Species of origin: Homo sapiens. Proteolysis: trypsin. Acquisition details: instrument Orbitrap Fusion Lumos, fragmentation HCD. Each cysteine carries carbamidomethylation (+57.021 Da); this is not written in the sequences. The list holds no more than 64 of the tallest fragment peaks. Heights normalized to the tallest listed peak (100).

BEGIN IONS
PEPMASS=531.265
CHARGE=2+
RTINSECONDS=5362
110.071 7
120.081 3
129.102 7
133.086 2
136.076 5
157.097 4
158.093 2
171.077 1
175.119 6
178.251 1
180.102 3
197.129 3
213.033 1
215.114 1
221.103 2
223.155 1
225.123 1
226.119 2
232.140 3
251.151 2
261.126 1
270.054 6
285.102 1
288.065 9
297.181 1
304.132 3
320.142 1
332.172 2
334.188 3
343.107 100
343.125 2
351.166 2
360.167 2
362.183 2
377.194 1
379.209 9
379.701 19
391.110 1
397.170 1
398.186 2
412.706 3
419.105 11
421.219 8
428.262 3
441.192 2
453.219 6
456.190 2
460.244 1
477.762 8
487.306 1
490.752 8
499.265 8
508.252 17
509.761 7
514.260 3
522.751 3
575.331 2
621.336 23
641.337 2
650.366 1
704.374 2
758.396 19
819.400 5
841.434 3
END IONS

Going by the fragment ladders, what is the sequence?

The precursor at m/z 531.265, charge 2+, has a neutral mass of 1060.515 Da.

In the y series, reading runs from the C-terminus and begins at water plus a proton (19.018):
y1 175.119: +156.101 = R
y2 232.140: +57.021 = G
y3 379.209: +147.069 = F
y4 508.252: +129.043 = E
y5 621.336: +113.084 = L/I
y6 758.396: +137.060 = H
Delta mass, final y ion to intact peptide (MH+): 303.13 = a gap that may be M(+15.99) + R (this step gives no order)

b ions: N-terminus first, starting mass one proton (1.007):
b? 157.097: +156.090 = a gap that may be R, or G + V (this step gives no order)
b? 304.132: +147.035 = M(+15.99)
b? 441.192: +137.060 = H

Together the steps give <156.090>M(+15.99)HLEFGR, with each open stretch written as its mass. Leu and Ile weigh the same, so both are written L.

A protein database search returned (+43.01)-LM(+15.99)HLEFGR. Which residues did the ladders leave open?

- (+43.01)-L: calculated 156.090, observed 156.090
Peptide mass: 1060.512 Da (calculated).

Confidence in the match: 0.90
Marked peaks: 110.071 is immonium H, 120.081 is immonium F, 129.102 is a1, 157.097 is b1, 158.093 is y1-NH3, 175.119 is y1, 215.114 is y2-NH3, 232.140 is y2, 304.132 is b2, 362.183 is y3-NH3, 377.194 is b3-CH4SO, 379.209 is y3, 379.701 is y6^2, 398.186 is internal M(+15.99)HL, 421.219 is y7-CH4SO^2, 441.192 is b3, 453.219 is y7^2, 499.265 is parent-CH4SO^2, 508.252 is y4, 522.751 is parent-NH3^2, 621.336 is y5, 758.396 is y6, 841.434 is y7-CH4SO